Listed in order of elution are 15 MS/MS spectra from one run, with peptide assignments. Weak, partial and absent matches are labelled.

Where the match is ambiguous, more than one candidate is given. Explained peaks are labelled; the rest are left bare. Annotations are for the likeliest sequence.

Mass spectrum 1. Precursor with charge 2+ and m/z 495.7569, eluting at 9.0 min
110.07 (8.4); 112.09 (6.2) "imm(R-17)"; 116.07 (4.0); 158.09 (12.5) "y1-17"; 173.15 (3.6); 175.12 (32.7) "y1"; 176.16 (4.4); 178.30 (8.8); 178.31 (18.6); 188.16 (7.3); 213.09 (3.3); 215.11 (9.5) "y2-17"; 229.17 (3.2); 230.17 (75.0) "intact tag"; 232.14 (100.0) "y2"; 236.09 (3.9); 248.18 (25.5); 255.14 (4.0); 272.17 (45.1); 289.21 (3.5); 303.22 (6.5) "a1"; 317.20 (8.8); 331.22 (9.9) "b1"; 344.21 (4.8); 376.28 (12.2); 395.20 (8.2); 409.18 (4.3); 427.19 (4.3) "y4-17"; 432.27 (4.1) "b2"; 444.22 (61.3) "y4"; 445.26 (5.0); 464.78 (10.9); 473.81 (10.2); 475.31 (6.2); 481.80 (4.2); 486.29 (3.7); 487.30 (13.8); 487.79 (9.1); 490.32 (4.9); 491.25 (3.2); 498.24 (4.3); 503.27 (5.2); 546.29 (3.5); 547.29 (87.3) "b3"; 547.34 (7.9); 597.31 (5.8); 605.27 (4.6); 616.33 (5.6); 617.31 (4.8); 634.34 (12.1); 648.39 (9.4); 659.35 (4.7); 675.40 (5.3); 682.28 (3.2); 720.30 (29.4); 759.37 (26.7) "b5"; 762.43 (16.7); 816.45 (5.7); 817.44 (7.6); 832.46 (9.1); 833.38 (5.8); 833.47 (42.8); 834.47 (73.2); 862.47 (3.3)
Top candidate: (+229.16)-TTDPDGR (50%); another sequence or form (50%)

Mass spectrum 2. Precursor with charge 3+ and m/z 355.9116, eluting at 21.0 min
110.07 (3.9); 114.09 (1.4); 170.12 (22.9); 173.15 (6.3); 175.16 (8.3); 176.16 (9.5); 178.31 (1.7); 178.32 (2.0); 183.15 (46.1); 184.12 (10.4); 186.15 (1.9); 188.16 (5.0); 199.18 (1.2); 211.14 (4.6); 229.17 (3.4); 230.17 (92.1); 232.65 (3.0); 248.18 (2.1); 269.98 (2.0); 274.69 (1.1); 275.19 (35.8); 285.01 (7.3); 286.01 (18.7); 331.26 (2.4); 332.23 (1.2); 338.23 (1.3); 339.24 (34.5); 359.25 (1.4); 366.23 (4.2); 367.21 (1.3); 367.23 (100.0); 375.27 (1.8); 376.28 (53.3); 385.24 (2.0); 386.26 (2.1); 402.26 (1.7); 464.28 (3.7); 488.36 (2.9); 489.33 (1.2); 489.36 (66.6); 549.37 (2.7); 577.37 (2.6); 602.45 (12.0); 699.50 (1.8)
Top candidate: no peptide assigned

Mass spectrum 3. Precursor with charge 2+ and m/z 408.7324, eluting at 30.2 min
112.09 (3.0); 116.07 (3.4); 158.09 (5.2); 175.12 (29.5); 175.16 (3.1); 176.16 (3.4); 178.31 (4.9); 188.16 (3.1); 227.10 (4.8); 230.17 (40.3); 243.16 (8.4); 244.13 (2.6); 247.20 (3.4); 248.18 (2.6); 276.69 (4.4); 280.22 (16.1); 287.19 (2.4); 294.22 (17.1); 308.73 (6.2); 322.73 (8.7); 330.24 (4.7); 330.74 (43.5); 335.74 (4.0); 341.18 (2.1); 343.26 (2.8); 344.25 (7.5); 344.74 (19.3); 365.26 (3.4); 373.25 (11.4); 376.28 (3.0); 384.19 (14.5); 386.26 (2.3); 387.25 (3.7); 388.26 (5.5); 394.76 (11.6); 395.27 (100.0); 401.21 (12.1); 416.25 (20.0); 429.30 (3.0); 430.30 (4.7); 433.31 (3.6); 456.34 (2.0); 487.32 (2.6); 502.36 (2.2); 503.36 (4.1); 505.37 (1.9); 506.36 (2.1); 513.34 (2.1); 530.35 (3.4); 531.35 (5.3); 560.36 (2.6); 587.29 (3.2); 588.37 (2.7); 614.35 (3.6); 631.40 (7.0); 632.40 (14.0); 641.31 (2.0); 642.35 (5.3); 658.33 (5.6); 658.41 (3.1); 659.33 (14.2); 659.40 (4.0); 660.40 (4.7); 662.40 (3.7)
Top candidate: no confident match

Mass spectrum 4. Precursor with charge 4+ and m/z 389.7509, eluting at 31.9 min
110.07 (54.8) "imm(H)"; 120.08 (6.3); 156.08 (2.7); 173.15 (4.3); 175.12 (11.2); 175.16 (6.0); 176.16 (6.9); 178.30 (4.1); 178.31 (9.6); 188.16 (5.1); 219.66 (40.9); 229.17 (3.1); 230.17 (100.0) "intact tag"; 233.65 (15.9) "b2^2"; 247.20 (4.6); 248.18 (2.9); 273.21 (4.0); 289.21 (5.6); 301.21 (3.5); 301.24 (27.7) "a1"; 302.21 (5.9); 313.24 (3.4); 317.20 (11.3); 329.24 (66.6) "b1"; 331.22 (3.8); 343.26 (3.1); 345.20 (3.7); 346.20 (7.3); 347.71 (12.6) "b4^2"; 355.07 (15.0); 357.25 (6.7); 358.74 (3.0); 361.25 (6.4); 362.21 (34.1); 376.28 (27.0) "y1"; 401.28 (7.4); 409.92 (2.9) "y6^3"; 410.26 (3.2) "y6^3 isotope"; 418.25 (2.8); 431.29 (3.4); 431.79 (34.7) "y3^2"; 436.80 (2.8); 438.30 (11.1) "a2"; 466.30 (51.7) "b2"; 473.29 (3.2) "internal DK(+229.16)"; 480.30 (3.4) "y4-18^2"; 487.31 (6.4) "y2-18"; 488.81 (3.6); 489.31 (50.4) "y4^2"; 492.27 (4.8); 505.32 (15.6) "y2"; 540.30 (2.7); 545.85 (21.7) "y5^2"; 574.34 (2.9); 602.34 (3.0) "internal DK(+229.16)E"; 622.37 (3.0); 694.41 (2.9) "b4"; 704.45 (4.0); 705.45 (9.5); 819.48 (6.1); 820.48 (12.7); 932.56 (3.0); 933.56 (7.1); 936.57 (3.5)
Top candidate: (+229.16)-VHLDK(+229.16)EK(+229.16) (98%)
Modifications: a TMT 6/10/11-plex tag on the N-terminus, a TMT 6/10/11-plex tag on K5 and a TMT 6/10/11-plex tag on K7; Mass error: +2.7 ppm; Cleavages seen: 6 of 6; Order not fixed by the main ion series: none

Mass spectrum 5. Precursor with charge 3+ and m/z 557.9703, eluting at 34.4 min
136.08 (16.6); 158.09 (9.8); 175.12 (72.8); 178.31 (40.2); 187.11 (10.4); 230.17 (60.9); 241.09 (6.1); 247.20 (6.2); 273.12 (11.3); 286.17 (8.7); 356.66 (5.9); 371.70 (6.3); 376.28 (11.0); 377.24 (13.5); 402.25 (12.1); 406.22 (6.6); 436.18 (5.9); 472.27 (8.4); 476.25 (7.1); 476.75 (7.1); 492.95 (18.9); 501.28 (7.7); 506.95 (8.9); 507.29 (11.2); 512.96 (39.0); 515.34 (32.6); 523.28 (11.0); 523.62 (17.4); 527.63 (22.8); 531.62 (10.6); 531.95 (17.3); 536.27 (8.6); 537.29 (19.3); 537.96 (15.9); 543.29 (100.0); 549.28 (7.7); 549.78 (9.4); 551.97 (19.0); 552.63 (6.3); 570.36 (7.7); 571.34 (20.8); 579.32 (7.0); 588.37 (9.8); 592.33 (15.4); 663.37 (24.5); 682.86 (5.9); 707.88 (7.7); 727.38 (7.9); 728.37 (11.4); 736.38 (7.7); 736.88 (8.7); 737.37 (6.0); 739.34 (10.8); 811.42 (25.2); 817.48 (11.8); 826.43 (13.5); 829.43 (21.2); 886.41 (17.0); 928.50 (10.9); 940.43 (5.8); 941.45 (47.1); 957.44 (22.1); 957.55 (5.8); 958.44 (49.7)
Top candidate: not identified
Several fragments fit a peptide of similar m/z: (+229.16)-FNTAYDR [z=2] - y1 175.12, b3 592.33, b4 663.37, y6 739.34, b5 826.43, b6 941.45

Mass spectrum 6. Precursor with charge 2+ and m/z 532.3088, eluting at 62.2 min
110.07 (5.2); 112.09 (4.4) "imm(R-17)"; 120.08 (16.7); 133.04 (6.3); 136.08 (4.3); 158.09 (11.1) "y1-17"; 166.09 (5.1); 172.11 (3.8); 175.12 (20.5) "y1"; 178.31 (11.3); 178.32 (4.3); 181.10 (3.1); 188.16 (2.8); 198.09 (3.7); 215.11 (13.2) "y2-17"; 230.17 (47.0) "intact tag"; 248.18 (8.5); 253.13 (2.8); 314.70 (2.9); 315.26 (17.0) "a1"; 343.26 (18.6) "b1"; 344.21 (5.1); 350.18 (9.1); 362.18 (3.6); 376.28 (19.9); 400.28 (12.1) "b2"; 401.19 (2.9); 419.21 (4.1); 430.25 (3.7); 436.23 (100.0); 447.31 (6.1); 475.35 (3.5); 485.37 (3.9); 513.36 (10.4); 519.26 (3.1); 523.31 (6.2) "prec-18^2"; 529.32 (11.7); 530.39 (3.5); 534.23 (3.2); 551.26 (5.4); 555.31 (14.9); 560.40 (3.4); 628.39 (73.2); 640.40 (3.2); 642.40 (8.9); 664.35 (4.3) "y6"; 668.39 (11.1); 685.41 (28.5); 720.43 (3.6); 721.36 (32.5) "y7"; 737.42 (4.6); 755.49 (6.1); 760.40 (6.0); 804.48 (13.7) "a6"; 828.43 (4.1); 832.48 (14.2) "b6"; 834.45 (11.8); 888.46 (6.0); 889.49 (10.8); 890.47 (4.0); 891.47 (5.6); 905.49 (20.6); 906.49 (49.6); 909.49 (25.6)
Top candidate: (+229.16)-IGTMSLGR (25%); (+229.16)-IGTWTTR (15%); another sequence or form (60%)
The evidence is split between these peptides.

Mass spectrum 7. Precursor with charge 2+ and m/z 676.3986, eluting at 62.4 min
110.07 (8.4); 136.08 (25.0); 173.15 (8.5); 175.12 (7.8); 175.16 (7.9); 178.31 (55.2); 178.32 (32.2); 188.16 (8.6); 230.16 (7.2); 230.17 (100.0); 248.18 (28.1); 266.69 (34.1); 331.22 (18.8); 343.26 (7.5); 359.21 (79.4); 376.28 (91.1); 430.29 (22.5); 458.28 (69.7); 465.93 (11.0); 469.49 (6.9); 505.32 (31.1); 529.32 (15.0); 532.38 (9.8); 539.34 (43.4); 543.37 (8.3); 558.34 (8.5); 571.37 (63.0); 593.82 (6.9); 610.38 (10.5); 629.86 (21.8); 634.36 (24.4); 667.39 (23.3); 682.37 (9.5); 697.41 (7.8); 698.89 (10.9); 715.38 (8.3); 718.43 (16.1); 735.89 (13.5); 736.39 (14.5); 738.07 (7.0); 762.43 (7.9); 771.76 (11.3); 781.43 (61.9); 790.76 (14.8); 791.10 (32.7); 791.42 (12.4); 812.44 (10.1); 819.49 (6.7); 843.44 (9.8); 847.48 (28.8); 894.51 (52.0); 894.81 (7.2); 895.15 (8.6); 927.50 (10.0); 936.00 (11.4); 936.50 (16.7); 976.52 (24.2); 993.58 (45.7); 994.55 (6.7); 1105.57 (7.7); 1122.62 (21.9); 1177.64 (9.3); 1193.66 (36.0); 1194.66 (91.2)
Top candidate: not identified

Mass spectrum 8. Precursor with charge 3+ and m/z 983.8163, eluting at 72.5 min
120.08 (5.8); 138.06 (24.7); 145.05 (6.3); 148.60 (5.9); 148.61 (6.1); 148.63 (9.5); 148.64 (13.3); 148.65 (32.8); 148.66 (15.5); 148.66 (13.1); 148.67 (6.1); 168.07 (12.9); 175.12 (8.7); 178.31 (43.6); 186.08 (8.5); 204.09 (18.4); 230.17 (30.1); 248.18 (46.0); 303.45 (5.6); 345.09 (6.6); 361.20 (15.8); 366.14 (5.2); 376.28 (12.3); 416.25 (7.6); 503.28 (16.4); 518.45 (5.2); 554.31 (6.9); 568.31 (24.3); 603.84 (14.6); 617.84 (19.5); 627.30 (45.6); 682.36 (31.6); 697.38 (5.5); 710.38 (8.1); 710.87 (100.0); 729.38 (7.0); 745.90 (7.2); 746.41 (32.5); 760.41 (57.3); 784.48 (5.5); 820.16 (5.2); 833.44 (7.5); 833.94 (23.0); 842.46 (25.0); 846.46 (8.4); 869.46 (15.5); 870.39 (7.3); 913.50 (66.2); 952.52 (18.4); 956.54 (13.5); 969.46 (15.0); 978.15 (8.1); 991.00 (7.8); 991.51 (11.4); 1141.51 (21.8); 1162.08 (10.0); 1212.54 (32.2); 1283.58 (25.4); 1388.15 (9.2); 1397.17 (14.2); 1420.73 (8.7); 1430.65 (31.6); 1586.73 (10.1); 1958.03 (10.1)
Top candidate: no peptide assigned

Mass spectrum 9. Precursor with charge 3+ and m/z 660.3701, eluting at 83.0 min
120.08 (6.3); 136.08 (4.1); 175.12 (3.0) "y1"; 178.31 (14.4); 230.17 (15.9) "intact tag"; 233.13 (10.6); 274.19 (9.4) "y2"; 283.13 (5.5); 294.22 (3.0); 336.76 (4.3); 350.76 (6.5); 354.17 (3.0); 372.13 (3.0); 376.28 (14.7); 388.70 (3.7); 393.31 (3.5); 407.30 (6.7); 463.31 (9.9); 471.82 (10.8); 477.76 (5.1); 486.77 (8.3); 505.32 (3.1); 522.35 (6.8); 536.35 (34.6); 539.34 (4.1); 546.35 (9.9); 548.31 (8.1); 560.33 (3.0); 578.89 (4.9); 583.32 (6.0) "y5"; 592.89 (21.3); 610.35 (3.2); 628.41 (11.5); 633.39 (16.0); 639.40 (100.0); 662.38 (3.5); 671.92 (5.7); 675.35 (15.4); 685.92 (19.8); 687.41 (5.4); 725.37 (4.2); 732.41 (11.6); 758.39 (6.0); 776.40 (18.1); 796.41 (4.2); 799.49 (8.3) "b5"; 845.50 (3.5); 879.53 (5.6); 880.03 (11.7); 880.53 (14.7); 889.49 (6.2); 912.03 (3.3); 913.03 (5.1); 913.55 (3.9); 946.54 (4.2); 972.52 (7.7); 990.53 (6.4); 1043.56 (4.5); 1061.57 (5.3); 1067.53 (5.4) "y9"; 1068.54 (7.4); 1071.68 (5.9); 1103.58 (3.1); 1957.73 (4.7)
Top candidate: (+229.16)-LQSQLLPC(+57.02)NLPPDVR (55%); another sequence or form (45%)

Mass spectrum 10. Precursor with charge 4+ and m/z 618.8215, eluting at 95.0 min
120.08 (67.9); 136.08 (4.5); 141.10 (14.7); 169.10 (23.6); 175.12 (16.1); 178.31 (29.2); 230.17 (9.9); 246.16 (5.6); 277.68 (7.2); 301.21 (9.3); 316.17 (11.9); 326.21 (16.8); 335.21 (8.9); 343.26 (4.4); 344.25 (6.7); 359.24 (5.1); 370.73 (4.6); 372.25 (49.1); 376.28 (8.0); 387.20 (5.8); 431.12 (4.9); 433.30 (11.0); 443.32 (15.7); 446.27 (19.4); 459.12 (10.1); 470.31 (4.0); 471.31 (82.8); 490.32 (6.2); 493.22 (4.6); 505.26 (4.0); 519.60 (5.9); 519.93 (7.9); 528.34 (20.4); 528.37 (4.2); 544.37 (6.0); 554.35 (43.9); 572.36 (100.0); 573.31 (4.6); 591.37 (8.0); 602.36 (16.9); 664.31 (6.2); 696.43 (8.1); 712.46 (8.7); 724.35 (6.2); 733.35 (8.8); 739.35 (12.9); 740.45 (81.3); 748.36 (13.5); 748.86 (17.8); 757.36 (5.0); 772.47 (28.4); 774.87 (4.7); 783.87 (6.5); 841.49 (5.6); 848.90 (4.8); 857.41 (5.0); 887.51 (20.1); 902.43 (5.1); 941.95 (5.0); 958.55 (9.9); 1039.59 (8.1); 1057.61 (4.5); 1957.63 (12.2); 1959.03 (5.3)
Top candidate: unidentified

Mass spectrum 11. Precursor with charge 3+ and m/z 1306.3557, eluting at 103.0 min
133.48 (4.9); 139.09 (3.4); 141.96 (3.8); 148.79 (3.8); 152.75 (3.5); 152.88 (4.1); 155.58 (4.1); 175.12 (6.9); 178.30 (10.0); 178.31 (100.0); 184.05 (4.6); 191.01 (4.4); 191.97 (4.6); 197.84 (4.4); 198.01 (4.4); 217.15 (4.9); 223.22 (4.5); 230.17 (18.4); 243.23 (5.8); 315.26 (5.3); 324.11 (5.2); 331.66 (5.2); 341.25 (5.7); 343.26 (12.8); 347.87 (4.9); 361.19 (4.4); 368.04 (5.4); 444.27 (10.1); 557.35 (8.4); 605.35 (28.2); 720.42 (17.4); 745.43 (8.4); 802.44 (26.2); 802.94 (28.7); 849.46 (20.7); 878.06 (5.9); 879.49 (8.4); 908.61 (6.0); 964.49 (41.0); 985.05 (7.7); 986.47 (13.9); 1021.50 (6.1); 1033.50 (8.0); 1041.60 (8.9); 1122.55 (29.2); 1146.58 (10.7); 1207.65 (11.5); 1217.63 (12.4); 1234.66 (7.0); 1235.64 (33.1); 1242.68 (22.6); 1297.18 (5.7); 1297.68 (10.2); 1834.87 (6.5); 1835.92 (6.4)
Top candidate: unknown

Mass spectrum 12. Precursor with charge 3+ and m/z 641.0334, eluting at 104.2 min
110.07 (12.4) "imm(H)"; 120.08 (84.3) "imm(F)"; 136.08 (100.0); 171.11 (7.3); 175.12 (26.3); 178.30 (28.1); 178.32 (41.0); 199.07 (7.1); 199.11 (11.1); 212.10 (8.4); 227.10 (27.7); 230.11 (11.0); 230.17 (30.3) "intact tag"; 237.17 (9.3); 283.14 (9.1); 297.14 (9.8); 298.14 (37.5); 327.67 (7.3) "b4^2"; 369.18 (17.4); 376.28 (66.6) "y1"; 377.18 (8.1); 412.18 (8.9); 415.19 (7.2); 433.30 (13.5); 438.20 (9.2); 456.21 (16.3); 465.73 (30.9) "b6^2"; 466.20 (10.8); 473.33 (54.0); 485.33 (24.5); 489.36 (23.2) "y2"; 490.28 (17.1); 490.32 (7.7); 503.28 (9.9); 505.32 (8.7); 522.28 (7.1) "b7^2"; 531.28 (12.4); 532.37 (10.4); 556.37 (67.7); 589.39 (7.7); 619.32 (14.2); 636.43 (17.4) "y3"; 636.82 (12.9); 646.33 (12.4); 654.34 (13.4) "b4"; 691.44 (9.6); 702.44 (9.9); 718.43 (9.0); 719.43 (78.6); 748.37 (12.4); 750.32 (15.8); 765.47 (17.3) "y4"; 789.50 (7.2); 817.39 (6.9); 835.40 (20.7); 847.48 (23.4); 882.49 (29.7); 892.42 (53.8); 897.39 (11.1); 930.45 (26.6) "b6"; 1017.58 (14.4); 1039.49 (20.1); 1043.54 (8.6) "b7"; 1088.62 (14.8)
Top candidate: (+229.16)-HSEAFELLEFLK(+229.16) (90%)
Modifications: a TMT 6/10/11-plex tag on the N-terminus and a TMT 6/10/11-plex tag on K12; Mass error: +1.1 ppm; Cleavages seen: 7 of 11; Order not fixed by the main ion series: H1-A4, F5-E6

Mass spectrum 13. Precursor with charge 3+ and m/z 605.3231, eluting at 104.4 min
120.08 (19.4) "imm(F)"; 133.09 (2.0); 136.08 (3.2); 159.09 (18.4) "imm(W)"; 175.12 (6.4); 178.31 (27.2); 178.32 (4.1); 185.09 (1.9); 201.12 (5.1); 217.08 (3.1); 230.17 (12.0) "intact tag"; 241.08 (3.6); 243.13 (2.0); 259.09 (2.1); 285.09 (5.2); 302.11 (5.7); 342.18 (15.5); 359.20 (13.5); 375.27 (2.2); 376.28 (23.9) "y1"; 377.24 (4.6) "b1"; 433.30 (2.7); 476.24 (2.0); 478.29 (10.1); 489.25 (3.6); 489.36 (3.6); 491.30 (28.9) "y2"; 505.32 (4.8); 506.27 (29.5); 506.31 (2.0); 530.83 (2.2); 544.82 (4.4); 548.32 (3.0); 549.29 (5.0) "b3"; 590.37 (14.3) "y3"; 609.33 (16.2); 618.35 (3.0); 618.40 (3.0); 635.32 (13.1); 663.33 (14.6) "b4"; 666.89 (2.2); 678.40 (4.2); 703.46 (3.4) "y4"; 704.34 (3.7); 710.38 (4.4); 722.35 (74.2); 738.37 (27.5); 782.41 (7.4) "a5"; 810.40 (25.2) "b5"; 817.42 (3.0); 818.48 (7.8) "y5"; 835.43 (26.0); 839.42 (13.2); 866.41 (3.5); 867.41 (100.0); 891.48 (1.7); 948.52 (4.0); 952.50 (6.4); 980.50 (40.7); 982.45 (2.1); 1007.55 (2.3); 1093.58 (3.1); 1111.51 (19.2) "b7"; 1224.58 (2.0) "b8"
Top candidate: (+229.16)-FGDNFWDLVDK(+229.16) (99%)
Modifications: a TMT 6/10/11-plex tag on the N-terminus and a TMT 6/10/11-plex tag on K11; Mass error: +1.2 ppm; Cleavages seen: 9 of 10; Order not fixed by the main ion series: G2-D3
Likely also present: (+229.16)-FTMEELISEFPSR [z=3] - y1 175.12, y3 359.20, b2 478.29, y4 506.27, b3 609.33, y5 635.32, y6 722.35, b4 738.37, y7 835.43, b5 867.41, y8 948.52, b6 980.50, b7 1093.58

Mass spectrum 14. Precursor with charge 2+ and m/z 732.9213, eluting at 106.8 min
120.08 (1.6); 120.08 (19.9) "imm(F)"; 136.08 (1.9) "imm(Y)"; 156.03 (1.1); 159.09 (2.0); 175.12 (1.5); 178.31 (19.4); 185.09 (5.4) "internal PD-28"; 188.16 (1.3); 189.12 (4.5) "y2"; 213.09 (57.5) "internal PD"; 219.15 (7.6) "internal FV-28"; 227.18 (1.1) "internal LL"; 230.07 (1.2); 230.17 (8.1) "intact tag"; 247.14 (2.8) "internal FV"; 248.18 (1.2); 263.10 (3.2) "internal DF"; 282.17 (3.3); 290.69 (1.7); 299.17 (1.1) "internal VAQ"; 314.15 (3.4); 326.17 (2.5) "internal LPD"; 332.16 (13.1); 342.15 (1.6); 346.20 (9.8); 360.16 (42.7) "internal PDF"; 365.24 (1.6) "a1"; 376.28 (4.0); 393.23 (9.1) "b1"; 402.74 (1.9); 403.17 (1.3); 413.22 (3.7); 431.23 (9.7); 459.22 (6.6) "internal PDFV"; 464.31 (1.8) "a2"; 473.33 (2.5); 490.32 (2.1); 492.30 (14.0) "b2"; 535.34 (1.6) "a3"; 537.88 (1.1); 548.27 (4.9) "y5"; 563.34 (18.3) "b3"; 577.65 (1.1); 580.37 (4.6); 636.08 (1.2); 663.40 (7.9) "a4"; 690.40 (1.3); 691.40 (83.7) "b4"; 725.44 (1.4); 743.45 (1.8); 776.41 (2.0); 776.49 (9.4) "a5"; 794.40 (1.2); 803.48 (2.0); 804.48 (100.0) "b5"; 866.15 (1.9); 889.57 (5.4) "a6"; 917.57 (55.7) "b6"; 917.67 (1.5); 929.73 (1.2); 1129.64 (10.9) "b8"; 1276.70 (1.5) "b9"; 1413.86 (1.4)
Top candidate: (+229.16)-YVAQLLPDFVA (95%)
Modifications: a TMT 6/10/11-plex tag on the N-terminus; Mass error: +3.6 ppm; Cleavages seen: 8 of 10; Order not fixed by the main ion series: P7-D8, V10-A11

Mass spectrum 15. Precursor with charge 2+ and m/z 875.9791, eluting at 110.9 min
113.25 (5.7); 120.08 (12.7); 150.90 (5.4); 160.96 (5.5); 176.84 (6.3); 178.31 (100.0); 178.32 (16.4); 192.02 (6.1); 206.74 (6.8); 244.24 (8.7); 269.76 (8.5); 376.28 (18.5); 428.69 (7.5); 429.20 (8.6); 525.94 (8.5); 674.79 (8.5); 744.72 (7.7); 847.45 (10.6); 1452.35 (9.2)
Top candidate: not identified

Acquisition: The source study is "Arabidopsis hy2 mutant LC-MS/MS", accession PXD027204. Source organism: Arabidopsis thaliana. Recorded for this sample: strain: Col-4; material: seedlings; genotype: wild type; medium: half-strength Murashige and Skoog, 1% sucrose, agar; fraction: 5. The protease here was trypsin. Fragment spectra were generated by HCD and measured on Orbitrap Fusion Lumos.